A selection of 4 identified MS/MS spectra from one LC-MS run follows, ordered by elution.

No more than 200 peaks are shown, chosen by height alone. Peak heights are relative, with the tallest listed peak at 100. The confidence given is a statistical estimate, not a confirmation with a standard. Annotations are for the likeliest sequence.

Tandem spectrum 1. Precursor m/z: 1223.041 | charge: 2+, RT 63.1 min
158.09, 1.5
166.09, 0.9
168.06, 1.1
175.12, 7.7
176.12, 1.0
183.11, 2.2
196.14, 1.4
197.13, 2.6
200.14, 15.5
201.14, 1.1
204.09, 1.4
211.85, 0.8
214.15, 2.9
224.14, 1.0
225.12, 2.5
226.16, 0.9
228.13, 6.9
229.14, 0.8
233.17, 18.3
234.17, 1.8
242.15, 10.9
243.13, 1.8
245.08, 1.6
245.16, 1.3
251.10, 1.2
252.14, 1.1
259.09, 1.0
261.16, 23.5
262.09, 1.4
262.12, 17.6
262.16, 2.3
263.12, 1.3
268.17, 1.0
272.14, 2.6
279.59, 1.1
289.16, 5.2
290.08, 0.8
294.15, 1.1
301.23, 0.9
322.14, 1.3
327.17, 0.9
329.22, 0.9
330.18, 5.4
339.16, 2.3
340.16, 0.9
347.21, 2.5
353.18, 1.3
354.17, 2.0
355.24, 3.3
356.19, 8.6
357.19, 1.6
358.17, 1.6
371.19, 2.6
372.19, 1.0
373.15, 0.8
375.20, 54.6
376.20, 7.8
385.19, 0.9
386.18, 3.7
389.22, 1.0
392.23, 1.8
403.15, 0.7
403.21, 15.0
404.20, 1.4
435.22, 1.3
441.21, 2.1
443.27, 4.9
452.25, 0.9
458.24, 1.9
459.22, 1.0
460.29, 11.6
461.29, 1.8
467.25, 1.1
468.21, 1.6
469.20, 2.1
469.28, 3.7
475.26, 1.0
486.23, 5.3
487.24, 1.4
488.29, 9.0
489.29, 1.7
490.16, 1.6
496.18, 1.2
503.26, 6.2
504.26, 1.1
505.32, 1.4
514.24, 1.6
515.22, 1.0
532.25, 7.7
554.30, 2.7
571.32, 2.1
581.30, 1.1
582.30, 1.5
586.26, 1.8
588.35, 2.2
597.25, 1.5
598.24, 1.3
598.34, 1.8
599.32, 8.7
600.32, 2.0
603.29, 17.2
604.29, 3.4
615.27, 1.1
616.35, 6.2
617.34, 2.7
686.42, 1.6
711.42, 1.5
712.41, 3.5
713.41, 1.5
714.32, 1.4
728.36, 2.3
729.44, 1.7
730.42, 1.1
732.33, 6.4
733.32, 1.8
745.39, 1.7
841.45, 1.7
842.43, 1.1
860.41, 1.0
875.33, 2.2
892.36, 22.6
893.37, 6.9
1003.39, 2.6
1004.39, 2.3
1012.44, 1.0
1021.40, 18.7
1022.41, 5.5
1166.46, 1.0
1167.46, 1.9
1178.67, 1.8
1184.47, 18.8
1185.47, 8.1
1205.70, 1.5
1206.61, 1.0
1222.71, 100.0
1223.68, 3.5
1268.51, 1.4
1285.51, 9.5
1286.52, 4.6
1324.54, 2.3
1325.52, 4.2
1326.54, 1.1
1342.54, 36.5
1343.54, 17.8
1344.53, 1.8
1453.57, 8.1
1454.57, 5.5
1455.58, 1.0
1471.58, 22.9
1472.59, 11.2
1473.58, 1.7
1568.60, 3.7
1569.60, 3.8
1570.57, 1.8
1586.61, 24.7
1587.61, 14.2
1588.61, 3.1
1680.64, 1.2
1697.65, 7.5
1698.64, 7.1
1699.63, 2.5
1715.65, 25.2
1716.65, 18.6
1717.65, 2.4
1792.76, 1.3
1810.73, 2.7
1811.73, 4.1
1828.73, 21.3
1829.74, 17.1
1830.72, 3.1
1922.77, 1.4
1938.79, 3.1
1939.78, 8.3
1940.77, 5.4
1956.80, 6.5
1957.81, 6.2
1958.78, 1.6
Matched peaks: 158.09 [y1-NH3], 175.12 [y1], 176.12 [y1 isotope], 200.14 [internal NI-CO], 201.14 [internal NI-CO isotope], 214.15 [internal IQ-CO], 225.12 [internal LE-H2O], 228.13 [internal NI], 233.17 [a2], 234.17 [a2 isotope], 242.15 [internal IQ], 243.13 [internal LE], 245.08 [internal ED], 261.16 [b2], 262.12 [internal FN], 262.16 [b2 isotope], 263.12 [internal FN isotope], 272.14 [y2-NH3], 289.16 [y2], 290.08 [internal EC[+57.0215]], 322.14 [internal GTY], 347.21 [a3], 353.18 [internal QLE-H2O], 355.24 [internal IQL], 356.19 [internal NIQ], 357.19 [internal NIQ isotope], 371.19 [internal QLE], 375.20 [b3], 376.20 [b3 isotope], 386.18 [y3-NH3], 403.15 [internal DEGT], 403.21 [y3], 404.20 [y3 isotope], 460.29 [a4], 461.29 [a4 isotope], 469.28 [internal NIQL], 488.29 [b4], 489.29 [b4 isotope], 490.16 [internal EC[+57.0215]EA], 503.26 [internal FNIQ], 514.24 [y4-H2O], 515.22 [y4-NH3], 532.25 [y4], 586.26 [y5-NH3], 588.35 [a5], 598.34 [b5-H2O], 599.32 [b5-NH3], 603.29 [y5], 604.29 [y5 isotope], 616.35 [b5], 617.34 [b5 isotope], 711.42 [b6-H2O], 712.41 [b6-NH3], 713.41 [b6-NH3 isotope], 714.32 [y6-H2O], 729.44 [b6], 732.33 [y6], 841.45 [b7-NH3], 875.33 [y7-NH3], 892.36 [y7], 893.37 [y7 isotope], 1003.39 [y8-H2O], 1004.39 [y8-H2O isotope], 1021.40 [y8], 1022.41 [y8 isotope], 1166.46 [y9-H2O], 1167.46 [y9-H2O isotope], 1184.47 [y9], 1185.47 [y9 isotope], 1285.51 [y10], 1286.52 [y10 isotope], 1324.54 [y11-H2O], 1325.52 [y11-NH3], 1342.54 [y11], 1343.54 [y11 isotope], 1344.53 [y11 2nd isotope], 1453.57 [y12-H2O], 1454.57 [y12-H2O isotope], 1455.58 [y12-H2O 2nd isotope], 1471.58 [y12], 1472.59 [y12 isotope], 1568.60 [y13-H2O], 1569.60 [y13-H2O isotope], 1586.61 [y13], 1587.61 [y13 isotope], 1588.61 [y13 2nd isotope], 1697.65 [y14-H2O], 1698.64 [y14-H2O isotope], 1715.65 [y14], 1716.65 [y14 isotope], 1717.65 [y14 2nd isotope], 1810.73 [y15-H2O], 1811.73 [y15-H2O isotope], 1828.73 [y15], 1829.74 [y15 isotope], 1938.79 [y16-H2O], 1939.78 [y16-NH3], 1940.77 [y16-NH3 isotope], 1956.80 [y16], 1957.81 [y16 isotope]
Candidate: IFNIQLEDEGTYEC[+57.0215]EAENNR picked at isotope +1 (prob. 99%)

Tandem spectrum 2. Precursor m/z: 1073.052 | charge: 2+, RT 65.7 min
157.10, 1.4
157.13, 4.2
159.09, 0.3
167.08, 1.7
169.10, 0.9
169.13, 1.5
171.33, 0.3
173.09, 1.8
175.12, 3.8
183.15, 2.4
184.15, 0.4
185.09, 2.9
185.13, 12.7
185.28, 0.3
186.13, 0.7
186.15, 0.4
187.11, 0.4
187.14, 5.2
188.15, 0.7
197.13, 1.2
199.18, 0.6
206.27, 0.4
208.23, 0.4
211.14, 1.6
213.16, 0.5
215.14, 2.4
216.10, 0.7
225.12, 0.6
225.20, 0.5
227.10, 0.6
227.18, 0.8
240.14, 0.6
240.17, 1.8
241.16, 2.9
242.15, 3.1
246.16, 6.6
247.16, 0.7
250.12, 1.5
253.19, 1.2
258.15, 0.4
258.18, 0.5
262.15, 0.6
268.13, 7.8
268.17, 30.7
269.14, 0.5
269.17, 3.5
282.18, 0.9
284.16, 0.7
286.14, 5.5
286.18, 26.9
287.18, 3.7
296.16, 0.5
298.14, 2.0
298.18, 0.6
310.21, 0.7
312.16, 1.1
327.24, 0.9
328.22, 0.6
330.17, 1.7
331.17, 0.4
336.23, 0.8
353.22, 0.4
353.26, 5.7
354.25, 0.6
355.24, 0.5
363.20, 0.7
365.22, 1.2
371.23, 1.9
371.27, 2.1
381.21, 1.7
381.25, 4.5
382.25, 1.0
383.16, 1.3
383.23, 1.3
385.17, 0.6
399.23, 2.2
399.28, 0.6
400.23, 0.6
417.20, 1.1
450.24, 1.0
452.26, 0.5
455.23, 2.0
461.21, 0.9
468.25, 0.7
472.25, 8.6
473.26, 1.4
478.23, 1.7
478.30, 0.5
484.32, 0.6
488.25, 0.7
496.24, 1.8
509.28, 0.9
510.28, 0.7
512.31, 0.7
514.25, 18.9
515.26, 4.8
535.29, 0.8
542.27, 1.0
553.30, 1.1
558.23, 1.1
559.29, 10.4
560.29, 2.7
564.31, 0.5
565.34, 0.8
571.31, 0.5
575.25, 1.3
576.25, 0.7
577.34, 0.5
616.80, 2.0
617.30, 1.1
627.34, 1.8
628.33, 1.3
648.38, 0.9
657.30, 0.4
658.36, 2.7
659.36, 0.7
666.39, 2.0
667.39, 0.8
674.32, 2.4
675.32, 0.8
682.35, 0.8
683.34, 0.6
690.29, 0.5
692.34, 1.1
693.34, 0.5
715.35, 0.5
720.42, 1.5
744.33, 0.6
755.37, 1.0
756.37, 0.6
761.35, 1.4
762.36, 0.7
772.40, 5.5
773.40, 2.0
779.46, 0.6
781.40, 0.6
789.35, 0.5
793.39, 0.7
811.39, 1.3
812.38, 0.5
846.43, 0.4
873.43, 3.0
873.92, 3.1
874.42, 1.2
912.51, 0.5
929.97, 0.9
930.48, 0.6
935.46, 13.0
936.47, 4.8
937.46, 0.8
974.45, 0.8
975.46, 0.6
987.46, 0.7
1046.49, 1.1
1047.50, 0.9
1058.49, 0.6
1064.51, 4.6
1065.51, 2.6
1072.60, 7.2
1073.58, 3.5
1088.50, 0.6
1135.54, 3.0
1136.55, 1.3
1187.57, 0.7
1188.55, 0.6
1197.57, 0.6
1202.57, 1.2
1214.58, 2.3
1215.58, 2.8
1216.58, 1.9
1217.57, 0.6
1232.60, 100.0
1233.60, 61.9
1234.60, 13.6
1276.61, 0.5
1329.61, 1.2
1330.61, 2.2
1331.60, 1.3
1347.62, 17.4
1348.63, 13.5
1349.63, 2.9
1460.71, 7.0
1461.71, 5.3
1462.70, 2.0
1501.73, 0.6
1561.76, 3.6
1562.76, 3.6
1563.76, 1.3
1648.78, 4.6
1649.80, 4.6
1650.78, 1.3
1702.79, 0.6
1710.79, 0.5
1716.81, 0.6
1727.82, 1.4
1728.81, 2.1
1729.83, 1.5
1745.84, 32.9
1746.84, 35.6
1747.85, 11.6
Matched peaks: 157.10 [internal PS-CO], 157.13 [a2], 167.08 [internal PS-H2O], 169.10 [internal PA], 173.09 [internal AT], 175.12 [y1], 183.15 [internal LP-CO], 184.15 [internal LP-CO isotope], 185.09 [internal PS], 185.13 [b2], 186.13 [b2 isotope], 187.11 [internal VS], 187.14 [internal TL-CO], 188.15 [internal TL-CO isotope], 197.13 [internal TL-H2O], 211.14 [internal LP], 215.14 [internal TL], 227.10 [internal PE], 246.16 [y2], 247.16 [y2 isotope], 258.18 [a3], 268.13 [internal PST-H2O], 268.17 [b3-H2O], 269.14 [internal PST-H2O isotope], 269.17 [b3-H2O isotope], 284.16 [internal VSP], 286.14 [internal PST], 286.18 [b3], 287.18 [b3 isotope], 298.14 [internal PAE], 298.18 [internal LPS], 312.16 [internal TLD-H2O], 330.17 [internal TLD], 331.17 [internal TLD isotope], 381.25 [b4-H2O], 382.25 [b4-H2O isotope], 383.23 [internal ATLP], 385.17 [internal SPEA], 399.23 [internal TLPS], 400.23 [internal TLPS isotope], 455.23 [y4-NH3], 461.21 [internal PAEY], 472.25 [y4], 473.26 [y4 isotope], 478.30 [b5-H2O], 514.25 [internal PSTLD], 515.26 [internal PSTLD isotope], 542.27 [y5-NH3], 559.29 [y5], 560.29 [y5 isotope], 565.34 [b6-H2O], 575.25 [internal PAEYN], 616.80 [y11++], 617.30 [y11++ isotope], 658.36 [y6], 659.36 [y6 isotope], 666.39 [b7-H2O], 667.39 [b7-H2O isotope], 674.32 [y12++], 755.37 [y7-NH3], 772.40 [y7], 773.40 [y7 isotope], 873.43 [y16++], 873.92 [y16++ isotope], 874.42 [y16++ 2nd isotope], 912.51 [b9], 929.97 [y17++], 935.46 [y8], 936.47 [y8 isotope], 937.46 [y8 2nd isotope], 1046.49 [y9-H2O], 1047.50 [y9-H2O isotope], 1064.51 [y9], 1065.51 [y9 isotope], 1135.54 [y10], 1136.55 [y10 isotope], 1214.58 [y11-H2O], 1215.58 [y11-NH3], 1216.58 [y11-NH3 isotope], 1217.57 [y11-NH3 2nd isotope], 1232.60 [y11], 1233.60 [y11 isotope], 1234.60 [y11 2nd isotope], 1329.61 [y12-H2O], 1330.61 [y12-NH3], 1331.60 [y12-NH3 isotope], 1347.62 [y12], 1348.63 [y12 isotope], 1349.63 [y12 2nd isotope], 1460.71 [y13], 1461.71 [y13 isotope], 1462.70 [y13 2nd isotope], 1561.76 [y14], 1562.76 [y14 isotope], 1563.76 [y14 2nd isotope], 1648.78 [y15], 1649.80 [y15 isotope], 1727.82 [y16-H2O], 1728.81 [y16-NH3], 1745.84 [y16], 1746.84 [y16 isotope], 1747.85 [y16 2nd isotope]
Candidate: LATLPSTLDPAEYNVSPEAR picked at isotope +1 (prob. 99%)

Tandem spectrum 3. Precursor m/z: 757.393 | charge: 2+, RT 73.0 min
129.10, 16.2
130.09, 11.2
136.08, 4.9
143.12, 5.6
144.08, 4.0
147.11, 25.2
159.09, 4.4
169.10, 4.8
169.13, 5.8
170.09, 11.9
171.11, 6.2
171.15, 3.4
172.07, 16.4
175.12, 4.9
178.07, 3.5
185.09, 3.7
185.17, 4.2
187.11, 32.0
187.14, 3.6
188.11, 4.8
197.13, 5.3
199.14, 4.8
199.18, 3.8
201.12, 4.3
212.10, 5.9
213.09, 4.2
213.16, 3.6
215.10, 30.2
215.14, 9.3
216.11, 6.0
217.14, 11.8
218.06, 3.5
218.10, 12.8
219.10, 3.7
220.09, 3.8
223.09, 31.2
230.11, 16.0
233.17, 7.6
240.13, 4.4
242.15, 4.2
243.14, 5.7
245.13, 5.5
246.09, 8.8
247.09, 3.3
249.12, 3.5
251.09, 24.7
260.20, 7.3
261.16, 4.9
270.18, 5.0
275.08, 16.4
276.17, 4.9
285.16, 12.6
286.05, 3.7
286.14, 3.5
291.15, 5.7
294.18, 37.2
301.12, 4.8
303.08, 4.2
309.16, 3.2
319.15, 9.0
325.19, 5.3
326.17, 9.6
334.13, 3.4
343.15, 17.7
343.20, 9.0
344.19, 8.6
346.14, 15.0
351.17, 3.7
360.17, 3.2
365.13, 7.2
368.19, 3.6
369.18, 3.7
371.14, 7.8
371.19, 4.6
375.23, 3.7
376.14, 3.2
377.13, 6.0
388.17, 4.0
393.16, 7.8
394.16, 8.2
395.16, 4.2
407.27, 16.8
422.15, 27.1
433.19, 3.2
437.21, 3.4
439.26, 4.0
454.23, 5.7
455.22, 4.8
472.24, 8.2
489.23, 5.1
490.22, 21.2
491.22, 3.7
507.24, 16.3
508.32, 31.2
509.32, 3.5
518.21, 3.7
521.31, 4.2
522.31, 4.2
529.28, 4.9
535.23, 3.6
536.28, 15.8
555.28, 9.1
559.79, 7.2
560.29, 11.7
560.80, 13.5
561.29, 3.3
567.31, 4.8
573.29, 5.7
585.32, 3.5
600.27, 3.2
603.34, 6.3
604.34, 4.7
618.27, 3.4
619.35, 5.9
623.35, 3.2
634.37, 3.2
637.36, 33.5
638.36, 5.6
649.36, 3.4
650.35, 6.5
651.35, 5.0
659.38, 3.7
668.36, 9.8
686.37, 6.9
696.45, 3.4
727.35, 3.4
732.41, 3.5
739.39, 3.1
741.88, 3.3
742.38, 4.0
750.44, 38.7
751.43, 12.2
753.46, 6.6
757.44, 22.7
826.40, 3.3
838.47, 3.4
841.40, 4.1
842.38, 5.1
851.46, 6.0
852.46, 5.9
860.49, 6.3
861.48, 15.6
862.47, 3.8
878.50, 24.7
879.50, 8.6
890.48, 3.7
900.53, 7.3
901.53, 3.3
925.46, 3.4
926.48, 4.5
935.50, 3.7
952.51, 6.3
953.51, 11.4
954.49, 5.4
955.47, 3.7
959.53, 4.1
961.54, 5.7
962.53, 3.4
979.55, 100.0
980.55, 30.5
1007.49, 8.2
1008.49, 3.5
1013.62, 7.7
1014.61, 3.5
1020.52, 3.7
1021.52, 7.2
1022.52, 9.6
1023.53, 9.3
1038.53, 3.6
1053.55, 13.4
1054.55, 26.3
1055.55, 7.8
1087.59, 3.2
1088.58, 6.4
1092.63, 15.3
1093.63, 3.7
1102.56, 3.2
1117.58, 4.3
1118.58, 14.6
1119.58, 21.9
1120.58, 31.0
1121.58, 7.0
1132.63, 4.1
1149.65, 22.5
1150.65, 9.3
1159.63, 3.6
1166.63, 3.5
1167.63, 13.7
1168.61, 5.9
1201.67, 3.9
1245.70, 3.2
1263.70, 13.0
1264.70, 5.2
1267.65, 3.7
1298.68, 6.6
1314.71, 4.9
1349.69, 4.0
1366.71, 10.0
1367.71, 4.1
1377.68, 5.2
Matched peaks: 129.10 [y1-H2O], 130.09 [y1-NH3], 147.11 [y1], 223.09 [a2], 251.09 [b2], 275.08 [internal CNG], 276.17 [y2-H2O], 285.16 [internal NGL], 294.18 [y2], 325.19 [internal LTQ-H2O], 326.17 [internal IET-H2O], 343.20 [internal LTQ], 344.19 [internal IET], 365.13 [b3], 371.19 [internal QIE], 388.17 [internal CNGL], 407.27 [y3], 422.15 [b4], 472.24 [internal TQIE], 507.24 [a5], 508.32 [y4], 509.32 [y4 isotope], 518.21 [b5-NH3], 535.23 [b5], 618.27 [b6-H2O], 619.35 [y5-H2O], 623.35 [y11-H2O++], 637.36 [y5], 638.36 [y5 isotope], 750.44 [y6], 860.49 [y7-H2O], 861.48 [y7-NH3], 878.50 [y7], 879.50 [y7 isotope], 961.54 [y8-H2O], 962.53 [y8-NH3], 979.55 [y8], 980.55 [y8 isotope], 1092.63 [y9], 1093.63 [y9 isotope], 1132.63 [y10-NH3], 1149.65 [y10], 1150.65 [y10 isotope], 1245.70 [y11-H2O], 1263.70 [y11], 1264.70 [y11 isotope], 1366.71 [y12], 1367.71 [y12 isotope]
Candidate: FCNGLTQIETLFK (prob. 99%)

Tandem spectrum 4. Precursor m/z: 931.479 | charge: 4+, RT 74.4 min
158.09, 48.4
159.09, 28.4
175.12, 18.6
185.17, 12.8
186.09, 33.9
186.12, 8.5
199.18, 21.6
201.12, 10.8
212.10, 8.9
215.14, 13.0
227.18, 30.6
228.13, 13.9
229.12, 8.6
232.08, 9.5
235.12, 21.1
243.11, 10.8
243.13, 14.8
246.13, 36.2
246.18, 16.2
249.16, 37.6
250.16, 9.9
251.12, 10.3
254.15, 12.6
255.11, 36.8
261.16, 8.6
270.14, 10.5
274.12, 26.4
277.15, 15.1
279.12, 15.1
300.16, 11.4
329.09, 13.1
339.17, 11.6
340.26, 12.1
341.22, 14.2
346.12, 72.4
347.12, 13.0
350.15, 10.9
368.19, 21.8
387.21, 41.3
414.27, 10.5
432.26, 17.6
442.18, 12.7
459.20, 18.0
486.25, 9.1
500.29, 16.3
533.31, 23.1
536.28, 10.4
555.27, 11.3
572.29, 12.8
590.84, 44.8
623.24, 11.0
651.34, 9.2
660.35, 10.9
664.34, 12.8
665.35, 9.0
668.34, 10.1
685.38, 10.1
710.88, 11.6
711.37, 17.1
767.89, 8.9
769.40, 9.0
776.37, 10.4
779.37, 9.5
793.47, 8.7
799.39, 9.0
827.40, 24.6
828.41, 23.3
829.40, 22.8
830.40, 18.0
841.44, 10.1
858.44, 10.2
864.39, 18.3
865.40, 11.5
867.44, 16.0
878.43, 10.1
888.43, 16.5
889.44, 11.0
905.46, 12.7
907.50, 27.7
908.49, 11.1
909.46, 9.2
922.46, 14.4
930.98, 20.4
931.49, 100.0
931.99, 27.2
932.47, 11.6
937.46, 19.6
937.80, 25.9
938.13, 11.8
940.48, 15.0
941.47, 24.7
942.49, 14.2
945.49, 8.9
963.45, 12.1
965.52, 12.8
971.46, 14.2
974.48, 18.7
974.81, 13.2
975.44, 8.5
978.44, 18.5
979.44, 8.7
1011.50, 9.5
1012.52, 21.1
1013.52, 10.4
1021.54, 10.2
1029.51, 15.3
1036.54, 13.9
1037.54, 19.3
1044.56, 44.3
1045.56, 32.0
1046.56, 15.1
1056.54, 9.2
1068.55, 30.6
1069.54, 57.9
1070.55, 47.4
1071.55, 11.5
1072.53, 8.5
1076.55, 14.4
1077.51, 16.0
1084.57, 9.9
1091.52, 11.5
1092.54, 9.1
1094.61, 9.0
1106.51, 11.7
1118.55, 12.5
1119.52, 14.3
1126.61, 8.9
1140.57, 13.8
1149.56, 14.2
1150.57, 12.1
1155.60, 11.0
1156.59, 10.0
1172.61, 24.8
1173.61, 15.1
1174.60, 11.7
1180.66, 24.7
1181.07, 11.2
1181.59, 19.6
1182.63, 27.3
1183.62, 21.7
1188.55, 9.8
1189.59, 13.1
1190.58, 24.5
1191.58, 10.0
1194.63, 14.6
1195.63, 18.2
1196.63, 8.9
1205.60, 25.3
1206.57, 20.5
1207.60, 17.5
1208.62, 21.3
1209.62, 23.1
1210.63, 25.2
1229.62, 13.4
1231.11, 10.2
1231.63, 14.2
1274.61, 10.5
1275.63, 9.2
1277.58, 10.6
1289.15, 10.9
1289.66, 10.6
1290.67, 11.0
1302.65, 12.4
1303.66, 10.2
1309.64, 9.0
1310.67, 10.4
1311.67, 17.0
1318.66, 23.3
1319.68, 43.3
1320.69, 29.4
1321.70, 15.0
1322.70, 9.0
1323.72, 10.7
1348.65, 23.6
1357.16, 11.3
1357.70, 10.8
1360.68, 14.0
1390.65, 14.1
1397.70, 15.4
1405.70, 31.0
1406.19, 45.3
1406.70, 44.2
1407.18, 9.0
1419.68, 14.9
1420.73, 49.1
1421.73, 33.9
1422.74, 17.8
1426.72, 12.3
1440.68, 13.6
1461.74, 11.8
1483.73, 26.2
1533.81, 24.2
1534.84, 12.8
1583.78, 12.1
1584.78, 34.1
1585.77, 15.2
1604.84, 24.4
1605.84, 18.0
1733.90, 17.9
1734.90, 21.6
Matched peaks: 158.09 [a2], 159.09 [imm(W)], 186.09 [b2], 246.18 [y2], 300.16 [internal VEA], 329.09 [b3-NH3], 340.26 [internal LLL], 341.22 [internal LVQ], 346.12 [b3], 347.12 [b3 isotope], 350.15 [internal PHD], 387.21 [internal C[+57.0215]LL], 432.26 [y3], 442.18 [b4-NH3], 459.20 [b4], 500.29 [internal C[+57.0215]LLL], 533.31 [y4], 555.27 [b5-NH3], 572.29 [b5], 623.24 [internal PHDASD], 651.34 [y10-H2O++], 660.35 [y10++], 668.34 [b6-NH3], 685.38 [b6], 710.88 [y11++], 711.37 [y11++ isotope], 793.47 [y6], 858.44 [y14-H2O++], 867.44 [y14++], 888.43 [b16++], 907.50 [y7], 908.49 [y15-NH3++], 937.46 [y24+++], 937.80 [y24+++ isotope], 938.13 [y24+++ 2nd isotope], 965.52 [y16-NH3++], 1029.51 [y17-NH3++], 1044.56 [y8], 1045.56 [y8 isotope], 1046.56 [y8 2nd isotope], 1155.60 [y9-NH3], 1172.61 [y9], 1173.61 [y9 isotope], 1195.63 [y20++], 1231.11 [y21++], 1231.63 [y21++ isotope], 1302.65 [y10-NH3], 1303.66 [y10-NH3 isotope], 1319.68 [y10], 1348.65 [y23-NH3++], 1357.16 [y23++], 1405.70 [y24++], 1406.19 [y24++ isotope], 1406.70 [y24++ 2nd isotope], 1419.68 [b13], 1420.73 [y11], 1421.73 [y11 isotope], 1422.74 [y11 2nd isotope], 1533.81 [y12], 1604.84 [y13], 1605.84 [y13 isotope], 1733.90 [y14], 1734.90 [y14 isotope]
Candidate: NAC[+57.0215]LLLVQPHDASDLQNVEALTFQHNFLTWVK picked at isotope +1 (prob. 98%)

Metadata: Biological source: Zalophus californianus. Proteomics of cerebrospinal fluid from stranded California sea lions to find candidate biomarkers of domoic acid toxicosis. Animals were grouped as acute toxicosis (n=8), chronic toxicosis (n=19) or no toxicosis (n=13), with 40 post-mortem CSF samples analysed label-free. Post-mortem CSF (100 µg protein) lysed in SDS/TEAB, reduced with DTT, alkylated with chloroacetamide, S-Trap trypsin digestion, C18 cleanup; nano-LC C18 65 min gradient on Orbitrap Fusion Lumos, positive mode, DDA with HCD. Digested with trypsin. Spectra were acquired on Orbitrap Fusion Lumos.